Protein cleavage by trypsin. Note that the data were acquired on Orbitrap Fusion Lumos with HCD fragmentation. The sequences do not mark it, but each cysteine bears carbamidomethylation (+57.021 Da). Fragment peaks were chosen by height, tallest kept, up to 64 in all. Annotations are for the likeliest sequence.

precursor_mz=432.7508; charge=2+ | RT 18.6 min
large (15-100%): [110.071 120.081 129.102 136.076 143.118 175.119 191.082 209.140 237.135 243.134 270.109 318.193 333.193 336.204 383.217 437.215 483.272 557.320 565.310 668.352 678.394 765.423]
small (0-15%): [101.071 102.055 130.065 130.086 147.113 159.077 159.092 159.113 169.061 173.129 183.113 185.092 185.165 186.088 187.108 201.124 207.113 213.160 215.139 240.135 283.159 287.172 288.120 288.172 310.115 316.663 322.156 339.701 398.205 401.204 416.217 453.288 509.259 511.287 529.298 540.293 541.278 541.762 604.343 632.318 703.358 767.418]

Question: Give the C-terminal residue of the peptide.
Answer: It is arginine (R).

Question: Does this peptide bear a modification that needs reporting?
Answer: No reportable modification.

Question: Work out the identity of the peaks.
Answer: 120.081 [Imm-F], 159.113 [a2], 175.119 [y1], 187.108 [b2], 283.159 [y4++], 339.701 [y5++], 383.217 [y6++], 437.215 [y3], 565.310 [y4], 678.394 [y5], 765.423 [y6]

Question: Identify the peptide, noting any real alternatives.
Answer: VSLKFDR
Match confidence: 99%
Also possible: none found

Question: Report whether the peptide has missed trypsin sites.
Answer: Missed cleavages: 1; C-terminal to K4.

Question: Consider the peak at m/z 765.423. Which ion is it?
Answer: Identity of m/z 765.423: y6 - the last 6 residues (SLKFDR), charge 1+.

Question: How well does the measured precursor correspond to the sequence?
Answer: The calculated m/z equals 432.7505; accordingly, the error equals +0.6 ppm.